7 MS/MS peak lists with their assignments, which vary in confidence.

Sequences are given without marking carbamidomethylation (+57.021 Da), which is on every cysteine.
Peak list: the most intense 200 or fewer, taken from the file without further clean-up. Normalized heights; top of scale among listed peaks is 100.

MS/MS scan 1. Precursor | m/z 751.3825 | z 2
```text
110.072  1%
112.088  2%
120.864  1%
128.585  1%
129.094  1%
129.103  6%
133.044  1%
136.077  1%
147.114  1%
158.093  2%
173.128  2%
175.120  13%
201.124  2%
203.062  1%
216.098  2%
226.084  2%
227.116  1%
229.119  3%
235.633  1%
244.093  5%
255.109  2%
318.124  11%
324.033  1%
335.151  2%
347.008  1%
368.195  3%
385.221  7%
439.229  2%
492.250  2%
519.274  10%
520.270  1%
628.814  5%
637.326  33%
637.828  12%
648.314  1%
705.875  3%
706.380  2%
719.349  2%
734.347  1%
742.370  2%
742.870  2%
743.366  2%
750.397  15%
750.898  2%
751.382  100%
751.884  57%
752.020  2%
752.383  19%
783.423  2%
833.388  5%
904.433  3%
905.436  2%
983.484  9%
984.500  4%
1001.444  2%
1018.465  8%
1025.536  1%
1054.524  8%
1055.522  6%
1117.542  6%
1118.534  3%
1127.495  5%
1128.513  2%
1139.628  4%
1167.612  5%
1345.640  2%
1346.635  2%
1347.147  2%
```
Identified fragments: 175.120 is y1 +R | 335.151 is y2 +C | 519.274 is y4 +AI | 648.314 is y5 +E | 719.349 is y6 +A | 833.388 is y7 +N | 904.433 is y8 +A | 1018.465 is y9 +N | 1117.542 is y10 +V | 637.326 is y11++ +R | 229.119 is b2 +ID | 385.221 is b3 +R | 783.423 is b7 | 983.484 is b9 +AE | 492.250 is b9++ | 1054.524 is b10 +A | 1167.612 is b11 +I | 158.093 is y1-NH3 | 318.124 is y2-NH3 | 1001.444 is y9-NH3 | 628.814 is y11-NH3++ | 368.195 is b3-NH3 | 201.124 is a2 | 742.370 is parent-H2O++ | 742.870 is parent-NH3++ | 751.382 is parent++ | 112.088 is imm R-NH3 | 133.044 is imm C(cam) | 637.828 is y11++ M+1 | 743.366 is parent-NH3++ M+1 | 751.884 is parent++ M+1 | 752.383 is parent++ M+2 | 905.436 is y8 M+1 | 1055.522 is b10 M+1
First choice: IDRVNANAEAICR - confident
Formula: C60H104N22O21S
Explained intensity: 80%
Bonds covered: 11 of 12
Source protein: Cystathionine gamma-synthase (met-7, P38675)
Residues whose order the peaks leave open: I1-D2

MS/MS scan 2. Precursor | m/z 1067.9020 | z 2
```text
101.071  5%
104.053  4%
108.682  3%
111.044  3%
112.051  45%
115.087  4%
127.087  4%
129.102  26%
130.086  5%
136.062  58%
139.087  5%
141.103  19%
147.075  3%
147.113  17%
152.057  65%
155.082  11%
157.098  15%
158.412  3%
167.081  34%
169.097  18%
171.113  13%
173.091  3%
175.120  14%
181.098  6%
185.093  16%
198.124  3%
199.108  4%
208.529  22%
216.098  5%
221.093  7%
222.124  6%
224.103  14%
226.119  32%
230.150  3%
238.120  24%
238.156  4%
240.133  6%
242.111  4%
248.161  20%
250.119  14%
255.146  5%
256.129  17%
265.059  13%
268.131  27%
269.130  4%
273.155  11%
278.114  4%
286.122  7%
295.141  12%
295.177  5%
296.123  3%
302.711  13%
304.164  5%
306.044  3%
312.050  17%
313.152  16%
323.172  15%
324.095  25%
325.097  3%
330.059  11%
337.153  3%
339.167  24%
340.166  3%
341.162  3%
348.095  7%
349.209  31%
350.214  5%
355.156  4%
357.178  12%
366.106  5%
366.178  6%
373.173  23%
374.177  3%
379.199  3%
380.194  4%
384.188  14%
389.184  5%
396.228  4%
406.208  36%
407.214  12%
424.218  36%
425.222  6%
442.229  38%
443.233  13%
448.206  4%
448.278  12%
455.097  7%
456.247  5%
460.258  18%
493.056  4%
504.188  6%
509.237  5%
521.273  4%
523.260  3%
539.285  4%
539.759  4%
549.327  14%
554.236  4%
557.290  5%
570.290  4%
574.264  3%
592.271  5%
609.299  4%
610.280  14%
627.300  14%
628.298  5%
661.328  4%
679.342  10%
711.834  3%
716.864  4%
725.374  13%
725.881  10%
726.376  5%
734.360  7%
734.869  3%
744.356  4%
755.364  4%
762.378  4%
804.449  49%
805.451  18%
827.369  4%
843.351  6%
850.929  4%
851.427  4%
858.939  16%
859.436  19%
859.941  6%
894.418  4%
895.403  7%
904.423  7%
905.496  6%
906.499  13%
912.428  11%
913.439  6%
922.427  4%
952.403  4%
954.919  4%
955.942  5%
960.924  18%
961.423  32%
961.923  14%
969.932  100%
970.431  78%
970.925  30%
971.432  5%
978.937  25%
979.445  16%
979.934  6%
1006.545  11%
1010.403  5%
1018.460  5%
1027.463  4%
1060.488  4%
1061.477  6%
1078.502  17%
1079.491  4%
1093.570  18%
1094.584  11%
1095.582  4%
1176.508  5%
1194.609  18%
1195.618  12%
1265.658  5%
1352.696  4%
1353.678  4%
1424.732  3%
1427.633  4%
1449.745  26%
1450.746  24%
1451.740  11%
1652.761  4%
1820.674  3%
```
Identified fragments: 175.120 is y1 +R | 304.164 is y2 +E | 460.258 is y3 +R | 1010.403 is y8 | 155.082 is b2 +GP | 286.122 is b3 +M | 504.188 is b5 +MS | 557.290 is y4-H2O | 912.428 is y8-H3PO4 | 843.351 is b9-H2O | 127.087 is a2 | 101.071 is imm Q | 104.053 is imm M | 913.439 is y8-H3PO4 M+1
First choice: GPMMSAQSAPS(+79.97)PNGS(+79.97)DRER - likely / GPMMSAQS(+79.97)APSPNGS(+79.97)DRER - unlikely
Too few site-determining ions to place the modification firmly.
Source protein: Triacylglycerol lipase (NCU03325, Q7SEL9)

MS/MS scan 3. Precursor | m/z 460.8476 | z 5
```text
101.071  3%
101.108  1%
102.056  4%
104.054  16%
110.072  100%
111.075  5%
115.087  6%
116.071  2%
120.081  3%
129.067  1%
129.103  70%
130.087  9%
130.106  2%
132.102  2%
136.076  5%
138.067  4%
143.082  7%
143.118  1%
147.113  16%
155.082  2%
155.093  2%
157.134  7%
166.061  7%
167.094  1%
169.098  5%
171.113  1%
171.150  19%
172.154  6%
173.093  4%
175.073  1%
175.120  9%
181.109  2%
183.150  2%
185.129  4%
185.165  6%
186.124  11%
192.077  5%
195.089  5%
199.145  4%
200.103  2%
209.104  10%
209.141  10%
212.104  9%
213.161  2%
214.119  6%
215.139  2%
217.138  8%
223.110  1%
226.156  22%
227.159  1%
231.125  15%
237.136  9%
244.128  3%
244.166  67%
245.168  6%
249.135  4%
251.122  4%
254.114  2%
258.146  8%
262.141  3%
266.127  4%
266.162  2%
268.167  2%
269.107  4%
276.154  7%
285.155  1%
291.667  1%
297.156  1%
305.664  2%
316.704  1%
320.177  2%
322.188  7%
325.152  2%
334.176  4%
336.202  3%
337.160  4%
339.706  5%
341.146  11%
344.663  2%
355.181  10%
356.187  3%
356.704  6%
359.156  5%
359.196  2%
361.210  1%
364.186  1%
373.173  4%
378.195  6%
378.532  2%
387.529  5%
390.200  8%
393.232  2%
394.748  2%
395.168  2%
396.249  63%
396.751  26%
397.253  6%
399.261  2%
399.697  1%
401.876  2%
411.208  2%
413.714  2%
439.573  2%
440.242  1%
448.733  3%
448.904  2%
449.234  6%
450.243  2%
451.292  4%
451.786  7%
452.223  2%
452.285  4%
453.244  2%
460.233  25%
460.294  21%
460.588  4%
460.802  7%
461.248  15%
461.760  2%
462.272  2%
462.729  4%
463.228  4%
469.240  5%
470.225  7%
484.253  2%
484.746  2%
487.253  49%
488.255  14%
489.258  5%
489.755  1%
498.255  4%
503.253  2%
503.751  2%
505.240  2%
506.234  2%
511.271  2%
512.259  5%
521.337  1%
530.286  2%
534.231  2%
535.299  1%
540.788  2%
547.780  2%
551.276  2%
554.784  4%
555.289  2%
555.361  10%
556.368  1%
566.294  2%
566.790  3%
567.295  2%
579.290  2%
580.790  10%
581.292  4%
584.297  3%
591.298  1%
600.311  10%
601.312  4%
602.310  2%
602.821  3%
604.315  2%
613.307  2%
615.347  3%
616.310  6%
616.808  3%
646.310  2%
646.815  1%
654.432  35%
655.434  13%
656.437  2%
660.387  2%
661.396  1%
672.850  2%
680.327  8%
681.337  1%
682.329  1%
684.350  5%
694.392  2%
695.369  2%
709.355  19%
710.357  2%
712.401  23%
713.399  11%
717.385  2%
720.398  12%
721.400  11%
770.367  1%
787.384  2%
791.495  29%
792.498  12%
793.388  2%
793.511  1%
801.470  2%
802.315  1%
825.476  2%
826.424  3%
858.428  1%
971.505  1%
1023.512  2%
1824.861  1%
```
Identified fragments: 147.113 is y1 +K | 276.154 is y2 +E | 390.200 is y3 +N | 487.253 is y4 +P | 244.128 is y4++ | 615.347 is y5 +K | 712.401 is y6 +P | 356.704 is y6++ | 825.476 is y7 +I | 185.129 is b2 +LA | 322.188 is b3 +H | 450.243 is b4 +Q | 579.290 is b5 +E | 971.505 is b9 | 554.784 is b10++ +H | 604.315 is b11++ +V | 672.850 is b12++ +H | 448.904 is b12+++ | 129.103 is y1-H2O | 130.087 is y1-NH3 | 258.146 is y2-H2O | 373.173 is y3-NH3 | 469.240 is y4-H2O | 470.225 is y4-NH3 | 694.392 is y6-H2O | 695.369 is y6-NH3 | 157.134 is a2 | 336.202 is internal-VHV | 337.160 is internal-AHQ | 341.146 is internal-PNE | 395.168 is internal-HQE | 566.294 is internal-PKPNE | 101.071 is imm Q | 101.108 is imm K | 102.056 is imm E | 104.054 is imm M | 110.072 is imm H | 111.075 is imm H M+1 | 130.106 is y1-H2O M+1 | 488.255 is y4 M+1 | 489.258 is y4 M+2 | 555.289 is b10++ M+1 | 713.399 is y6 M+1
First choice: LAHQEVGHVHVHMIPKPNEK - confident
Formula: C102H162N32O27S
Explained intensity: 34%
Bonds covered: 15 of 19
Source protein: Adenosine 5'-monophosphoramidase HNT1 (NCU06876, Q7S3H7)
Residues whose order the peaks leave open: L1-A2, V6-V9

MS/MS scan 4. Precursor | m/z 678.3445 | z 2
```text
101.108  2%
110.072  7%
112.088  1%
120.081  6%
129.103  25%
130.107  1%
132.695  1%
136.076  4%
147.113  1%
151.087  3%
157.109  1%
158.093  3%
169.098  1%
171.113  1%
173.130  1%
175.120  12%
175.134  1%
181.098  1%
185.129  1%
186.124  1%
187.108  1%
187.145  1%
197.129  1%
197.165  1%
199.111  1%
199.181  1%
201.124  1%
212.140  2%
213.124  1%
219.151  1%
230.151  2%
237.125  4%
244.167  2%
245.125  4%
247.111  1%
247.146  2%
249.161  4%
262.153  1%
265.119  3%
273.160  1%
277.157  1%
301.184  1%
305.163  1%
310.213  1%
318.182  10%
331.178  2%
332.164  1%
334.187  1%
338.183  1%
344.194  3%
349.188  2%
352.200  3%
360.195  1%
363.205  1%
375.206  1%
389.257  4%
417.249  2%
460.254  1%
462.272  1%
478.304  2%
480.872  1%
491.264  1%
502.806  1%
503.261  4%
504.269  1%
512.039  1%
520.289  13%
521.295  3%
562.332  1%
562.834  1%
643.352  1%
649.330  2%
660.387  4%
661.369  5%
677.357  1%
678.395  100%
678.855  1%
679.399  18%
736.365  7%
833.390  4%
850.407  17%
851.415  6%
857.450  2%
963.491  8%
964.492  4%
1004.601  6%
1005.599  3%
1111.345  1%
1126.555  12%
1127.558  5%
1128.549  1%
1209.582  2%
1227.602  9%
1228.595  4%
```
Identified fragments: 175.120 is y1 +R | 520.289 is y4 +PTF | 649.330 is y5 +E | 736.365 is y6 +S | 850.407 is y7 +N | 963.491 is y8 +I | 1126.555 is y9 +Y | 1227.602 is y10 +T | 230.151 is b2 +KT | 157.109 is y1-H2O | 158.093 is y1-NH3 | 305.163 is y2-NH3 | 503.261 is y4-NH3 | 1209.582 is y10-H2O | 212.140 is b2-H2O | 213.124 is b2-NH3 | 375.206 is b3-H2O | 101.108 is a1 | 237.125 is internal-TY-CO | 249.161 is internal-YI-CO | 265.119 is internal-TY | 277.157 is internal-YI | 112.088 is imm R-NH3 | 120.081 is imm F | 136.076 is imm Y | 504.269 is y4-NH3 M+1 | 521.295 is y4 M+1 | 851.415 is y7 M+1 | 964.492 is y8 M+1 | 1127.558 is y9 M+1 | 1228.595 is y10 M+1
First choice: KTYINSEPTFR - probable
Formula: C61H94N16O19
Explained intensity: 37%
Bonds covered: 8 of 10
Source protein: Transaldolase (NCU02136, Q7SE40)
Residues whose order the peaks leave open: P8-F10

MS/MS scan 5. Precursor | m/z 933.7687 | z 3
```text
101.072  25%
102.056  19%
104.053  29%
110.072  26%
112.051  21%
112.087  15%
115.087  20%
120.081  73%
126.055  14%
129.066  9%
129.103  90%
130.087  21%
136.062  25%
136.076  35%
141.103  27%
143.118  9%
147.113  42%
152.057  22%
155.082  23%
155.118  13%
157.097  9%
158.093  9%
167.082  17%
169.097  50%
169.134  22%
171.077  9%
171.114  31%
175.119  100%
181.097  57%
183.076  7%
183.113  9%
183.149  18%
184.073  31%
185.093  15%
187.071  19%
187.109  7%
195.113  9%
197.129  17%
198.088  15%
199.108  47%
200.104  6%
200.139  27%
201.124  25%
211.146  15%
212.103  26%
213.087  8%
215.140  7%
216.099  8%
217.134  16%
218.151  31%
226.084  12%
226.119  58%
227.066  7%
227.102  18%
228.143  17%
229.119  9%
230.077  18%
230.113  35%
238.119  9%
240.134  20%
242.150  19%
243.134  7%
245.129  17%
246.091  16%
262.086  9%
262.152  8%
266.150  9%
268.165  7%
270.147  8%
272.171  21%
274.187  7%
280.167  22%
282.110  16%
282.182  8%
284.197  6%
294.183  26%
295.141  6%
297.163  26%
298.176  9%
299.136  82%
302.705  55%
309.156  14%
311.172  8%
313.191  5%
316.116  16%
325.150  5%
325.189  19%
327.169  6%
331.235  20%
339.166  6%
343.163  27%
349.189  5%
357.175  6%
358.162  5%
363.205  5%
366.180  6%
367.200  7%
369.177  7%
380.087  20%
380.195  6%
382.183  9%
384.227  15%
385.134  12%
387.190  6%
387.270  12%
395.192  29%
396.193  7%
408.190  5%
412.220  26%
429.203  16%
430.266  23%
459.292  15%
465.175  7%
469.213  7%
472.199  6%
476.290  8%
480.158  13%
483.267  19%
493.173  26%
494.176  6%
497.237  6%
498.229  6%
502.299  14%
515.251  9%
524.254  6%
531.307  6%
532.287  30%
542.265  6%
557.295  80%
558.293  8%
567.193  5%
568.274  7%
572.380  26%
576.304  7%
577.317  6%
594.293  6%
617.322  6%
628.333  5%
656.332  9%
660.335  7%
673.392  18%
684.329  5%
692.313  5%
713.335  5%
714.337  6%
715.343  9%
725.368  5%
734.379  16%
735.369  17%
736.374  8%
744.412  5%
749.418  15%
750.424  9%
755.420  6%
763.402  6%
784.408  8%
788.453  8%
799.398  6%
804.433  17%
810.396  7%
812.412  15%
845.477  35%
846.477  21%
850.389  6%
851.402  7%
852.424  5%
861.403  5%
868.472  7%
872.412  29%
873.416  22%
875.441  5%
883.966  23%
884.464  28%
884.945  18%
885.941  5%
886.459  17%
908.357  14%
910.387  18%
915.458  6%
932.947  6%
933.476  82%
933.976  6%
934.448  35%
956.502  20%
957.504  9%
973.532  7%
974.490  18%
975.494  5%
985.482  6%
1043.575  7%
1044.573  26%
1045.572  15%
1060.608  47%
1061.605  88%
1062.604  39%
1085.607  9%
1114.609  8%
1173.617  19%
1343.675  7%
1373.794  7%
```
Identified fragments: 147.113 is y1 +K | 218.151 is y2 +A | 331.235 is y3 +I | 459.292 is y4 +Q | 572.380 is y5 +L | 788.453 is y7 +TD | 845.477 is y8 +G | 973.532 is y9 +Q | 1044.573 is y10 +A | 1173.617 is y11 +E | 158.093 is b3++ +RAS | 910.387 is b9 | 129.103 is y1-H2O | 130.087 is y1-NH3 | 200.139 is y2-H2O | 201.124 is y2-NH3 | 956.502 is y9-NH3 | 542.265 is b6-H3PO4 | 713.335 is b8-H3PO4 | 357.175 is b8-H3PO4++ | 812.412 is b9-H3PO4 | 101.072 is imm Q | 102.056 is imm E | 104.053 is imm M | 112.087 is imm R-NH3 | 846.477 is y8 M+1 | 957.504 is y9-NH3 M+1 | 1045.572 is y10 M+1
First choice: RASSS(+79.97)ANGVM(+15.99)NINDLEAQGTDLQIAK - unlikely / RAS(+79.97)SSANGVM(+15.99)NINDLEAQGTDLQIAK - unlikely / RASS(+79.97)SANGVM(+15.99)NINDLEAQGTDLQIAK - unlikely
Too few site-determining ions to place the modification firmly.
Source protein: DUF6699 domain-containing protein (NCU05498, Q7S6U1)

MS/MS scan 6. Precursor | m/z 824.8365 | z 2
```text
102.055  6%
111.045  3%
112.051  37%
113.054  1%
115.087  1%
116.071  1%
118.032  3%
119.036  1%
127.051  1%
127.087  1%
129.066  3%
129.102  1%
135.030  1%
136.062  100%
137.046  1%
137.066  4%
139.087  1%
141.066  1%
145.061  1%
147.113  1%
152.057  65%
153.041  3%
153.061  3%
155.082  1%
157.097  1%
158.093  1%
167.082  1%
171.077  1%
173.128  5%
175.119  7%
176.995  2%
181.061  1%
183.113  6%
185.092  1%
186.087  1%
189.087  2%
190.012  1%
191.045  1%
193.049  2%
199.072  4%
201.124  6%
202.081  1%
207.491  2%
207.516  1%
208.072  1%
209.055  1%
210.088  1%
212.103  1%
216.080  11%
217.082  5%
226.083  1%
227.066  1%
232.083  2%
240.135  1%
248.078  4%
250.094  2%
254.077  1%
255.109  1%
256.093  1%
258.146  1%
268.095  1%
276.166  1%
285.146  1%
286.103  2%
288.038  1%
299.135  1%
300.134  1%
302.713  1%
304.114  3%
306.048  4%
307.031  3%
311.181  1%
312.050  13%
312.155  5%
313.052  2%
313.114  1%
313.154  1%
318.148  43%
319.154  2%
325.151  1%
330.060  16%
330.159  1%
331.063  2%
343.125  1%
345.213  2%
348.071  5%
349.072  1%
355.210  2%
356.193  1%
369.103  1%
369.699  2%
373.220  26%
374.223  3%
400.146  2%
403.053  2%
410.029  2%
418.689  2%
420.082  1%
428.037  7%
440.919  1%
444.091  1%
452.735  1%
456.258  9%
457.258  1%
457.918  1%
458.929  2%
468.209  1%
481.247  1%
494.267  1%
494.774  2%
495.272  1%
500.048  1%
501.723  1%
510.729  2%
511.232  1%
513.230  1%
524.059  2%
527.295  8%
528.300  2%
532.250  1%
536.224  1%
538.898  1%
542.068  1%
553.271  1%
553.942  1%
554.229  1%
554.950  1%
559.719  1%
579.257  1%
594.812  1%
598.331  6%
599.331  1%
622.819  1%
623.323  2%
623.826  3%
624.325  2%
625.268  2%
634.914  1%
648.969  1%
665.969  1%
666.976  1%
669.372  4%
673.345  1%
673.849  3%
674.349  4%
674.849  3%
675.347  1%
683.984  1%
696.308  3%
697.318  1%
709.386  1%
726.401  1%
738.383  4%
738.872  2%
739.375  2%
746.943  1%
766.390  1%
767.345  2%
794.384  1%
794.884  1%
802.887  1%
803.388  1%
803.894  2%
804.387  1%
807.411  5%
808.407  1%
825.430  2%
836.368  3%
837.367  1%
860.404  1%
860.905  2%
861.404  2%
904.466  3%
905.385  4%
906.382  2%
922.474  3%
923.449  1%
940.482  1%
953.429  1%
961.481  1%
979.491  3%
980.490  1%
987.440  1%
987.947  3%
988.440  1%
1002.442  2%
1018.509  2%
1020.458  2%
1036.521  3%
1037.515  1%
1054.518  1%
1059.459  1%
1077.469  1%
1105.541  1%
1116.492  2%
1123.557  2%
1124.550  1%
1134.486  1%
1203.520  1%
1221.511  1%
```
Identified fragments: 175.119 is y1 +R | 276.166 is y2 +T | 373.220 is y3 +P | 554.229 is y4 +T(+79.97) | 625.268 is y5 +A | 696.308 is y6 +A | 767.345 is y7 +A | 559.719 is y10++ +PSS(+79.97) | 201.124 is b2 +LS | 158.093 is y1-NH3 | 355.210 is y3-H2O | 356.193 is y3-NH3 | 456.258 is y4-H3PO4 | 536.224 is y4-H2O | 527.295 is y5-H3PO4 | 598.331 is y6-H3PO4 | 669.372 is y7-H3PO4 | 836.368 is y8-H3PO4 | 418.689 is y8-H3PO4++ | 1020.458 is y10-H3PO4 | 510.729 is y10-H3PO4++ | 1077.469 is y11-H3PO4 | 1134.486 is y12-H3PO4 | 183.113 is b2-H2O | 312.155 is b3-H2O | 513.230 is b6-H2O | 173.128 is a2 | 102.055 is imm E | 374.223 is y3 M+1 | 457.258 is y4-H3PO4 M+1 | 511.232 is y10-H3PO4++ M+1 | 528.300 is y5-H3PO4 M+1 | 599.331 is y6-H3PO4 M+1 | 837.367 is y8-H3PO4 M+1
First choice: LSESGGPSS(+79.97)AAAT(+79.97)PTR - likely / LSESGGPS(+79.97)SAAAT(+79.97)PTR - unlikely
Too few site-determining ions to place the modification firmly.
Source protein: High mobility group protein (NCU02819, V5IQP5)

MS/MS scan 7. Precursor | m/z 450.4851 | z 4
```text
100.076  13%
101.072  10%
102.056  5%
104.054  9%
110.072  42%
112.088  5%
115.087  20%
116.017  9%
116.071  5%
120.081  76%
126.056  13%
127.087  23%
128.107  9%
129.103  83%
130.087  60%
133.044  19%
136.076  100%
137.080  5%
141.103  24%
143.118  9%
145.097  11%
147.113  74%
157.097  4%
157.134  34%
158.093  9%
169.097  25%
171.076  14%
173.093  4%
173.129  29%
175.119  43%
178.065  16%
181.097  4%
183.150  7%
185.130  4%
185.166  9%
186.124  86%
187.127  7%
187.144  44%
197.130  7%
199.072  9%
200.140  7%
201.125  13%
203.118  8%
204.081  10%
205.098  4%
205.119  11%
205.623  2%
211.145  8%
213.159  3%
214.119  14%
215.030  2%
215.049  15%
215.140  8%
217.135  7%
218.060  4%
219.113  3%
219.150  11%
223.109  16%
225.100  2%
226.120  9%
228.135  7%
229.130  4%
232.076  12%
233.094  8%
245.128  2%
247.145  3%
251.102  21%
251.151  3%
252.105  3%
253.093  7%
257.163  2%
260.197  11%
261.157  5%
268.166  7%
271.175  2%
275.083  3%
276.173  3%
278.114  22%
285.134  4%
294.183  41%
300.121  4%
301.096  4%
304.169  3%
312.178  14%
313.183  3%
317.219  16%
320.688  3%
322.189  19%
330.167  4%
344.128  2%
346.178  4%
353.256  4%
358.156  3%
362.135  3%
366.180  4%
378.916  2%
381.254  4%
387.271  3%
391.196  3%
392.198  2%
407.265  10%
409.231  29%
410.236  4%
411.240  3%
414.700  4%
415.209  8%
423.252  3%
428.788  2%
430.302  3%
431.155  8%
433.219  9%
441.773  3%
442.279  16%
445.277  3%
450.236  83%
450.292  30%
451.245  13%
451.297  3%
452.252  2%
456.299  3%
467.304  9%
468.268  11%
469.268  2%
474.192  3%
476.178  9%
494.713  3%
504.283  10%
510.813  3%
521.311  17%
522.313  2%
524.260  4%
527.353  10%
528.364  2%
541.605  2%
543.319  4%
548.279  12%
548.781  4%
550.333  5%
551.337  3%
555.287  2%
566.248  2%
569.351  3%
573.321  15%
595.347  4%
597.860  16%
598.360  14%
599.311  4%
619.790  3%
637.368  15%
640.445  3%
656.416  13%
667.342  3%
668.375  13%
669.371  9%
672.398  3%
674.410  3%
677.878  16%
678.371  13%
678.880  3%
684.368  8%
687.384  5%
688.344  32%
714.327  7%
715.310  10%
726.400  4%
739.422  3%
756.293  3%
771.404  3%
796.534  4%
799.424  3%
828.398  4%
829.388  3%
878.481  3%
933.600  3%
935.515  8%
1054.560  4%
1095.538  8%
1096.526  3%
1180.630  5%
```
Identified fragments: 147.113 is y1 +K | 260.197 is y2 +I | 317.219 is y3 +G | 430.302 is y4 +L | 527.353 is y5 +P | 640.445 is y6 +L | 796.534 is y7 +R | 933.600 is y8 +H | 467.304 is y8++ | 569.351 is y10++ +GF | 597.860 is y11++ +G | 677.878 is y12++ +C | 214.119 is b2 +NV | 129.103 is y1-H2O | 130.087 is y1-NH3 | 186.124 is a2 | 257.163 is a3 | 268.166 is internal-PLG | 275.083 is internal-CGG | 110.072 is imm H | 112.088 is imm R-NH3 | 120.081 is imm F | 133.044 is imm C(cam) | 187.127 is a2 M+1 | 598.360 is y11++ M+1
First choice: NVACCGGFHRLPLGIK - confident
Formula: C78H127N25O20S2
Explained intensity: 29%
Bonds covered: 12 of 15
Source protein: 4-amino-5-hydroxymethyl-2-methylpyrimidine phosphate synthase (nmt-1, A7UXC1)
Residues whose order the peaks leave open: N1-V2, A3-C4, G7-F8

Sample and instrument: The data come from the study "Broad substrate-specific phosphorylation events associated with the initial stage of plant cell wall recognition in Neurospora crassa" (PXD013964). The origin of the sample is Neurospora crassa. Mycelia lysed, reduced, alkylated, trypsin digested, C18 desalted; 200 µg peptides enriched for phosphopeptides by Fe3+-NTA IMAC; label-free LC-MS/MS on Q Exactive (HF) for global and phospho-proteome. Peptides were produced with trypsin as the protease.